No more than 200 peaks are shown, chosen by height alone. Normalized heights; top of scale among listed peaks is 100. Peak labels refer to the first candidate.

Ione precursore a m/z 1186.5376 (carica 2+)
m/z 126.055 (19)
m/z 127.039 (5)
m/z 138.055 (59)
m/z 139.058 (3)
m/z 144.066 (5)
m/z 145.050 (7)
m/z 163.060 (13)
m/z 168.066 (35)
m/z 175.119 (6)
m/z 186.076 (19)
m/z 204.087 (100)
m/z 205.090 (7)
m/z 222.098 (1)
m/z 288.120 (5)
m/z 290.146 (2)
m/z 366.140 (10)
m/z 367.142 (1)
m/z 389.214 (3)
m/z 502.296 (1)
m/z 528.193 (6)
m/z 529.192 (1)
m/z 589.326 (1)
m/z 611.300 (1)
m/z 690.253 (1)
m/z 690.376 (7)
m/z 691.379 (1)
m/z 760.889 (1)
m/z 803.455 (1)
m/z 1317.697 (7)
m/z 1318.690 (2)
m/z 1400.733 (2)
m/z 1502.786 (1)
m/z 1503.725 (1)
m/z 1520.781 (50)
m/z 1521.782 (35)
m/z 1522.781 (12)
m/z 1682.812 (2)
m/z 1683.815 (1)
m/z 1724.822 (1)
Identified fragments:
175.12,y1
290.15,y2
389.21,y3
589.33,y5
690.38,y6
803.46,y7
288.12,b3
138.06,HexNAc fragment
144.07,HexNAc fragment
168.07,HexNAc-2H2O
186.08,HexNAc-H2O
204.09,HexNAc
366.14,HexHexNAc
528.19,Hex2HexNAc
760.89,Y1^2
1317.70,Y0
1520.78,Y1
139.06,HexNAc fragment+i
205.09,HexNAc+i
367.14,HexHexNAc+i
529.19,Hex2HexNAc+i
691.38,y6+i
1318.69,Y0+i
1521.78,Y1+i
1522.78,Y1+2i
Proposed sequence: TGEIN(HexNAc2Hex4)ITSIVDR
How sure: good, 90%
Next best: n/a
Mods: an N-glycan of composition HexNAc2Hex4 on N5
Formula: C95H162N18O51
Theoretical neutral mass: 2371.0636 Da
Matched intensity: 87%
Bonds covered: 7 of 11
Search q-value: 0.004
Protein: Desmoglein-1 (DSG1, Q02413)
Position in protein: 106-117
Protein's organism: Homo sapiens
Observed mass: 2371.061 Da
Stretches of unproven order: T1-E3, I4-N5, S8-I9

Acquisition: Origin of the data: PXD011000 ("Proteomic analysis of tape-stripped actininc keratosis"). Species sampled: Homo sapiens. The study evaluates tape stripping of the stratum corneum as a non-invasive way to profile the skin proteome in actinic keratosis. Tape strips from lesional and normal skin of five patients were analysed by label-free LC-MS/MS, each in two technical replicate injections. The protein sample was treated with trypsin for digestion. The fragmentation method was HCD, and the measurements were made on Q Exactive.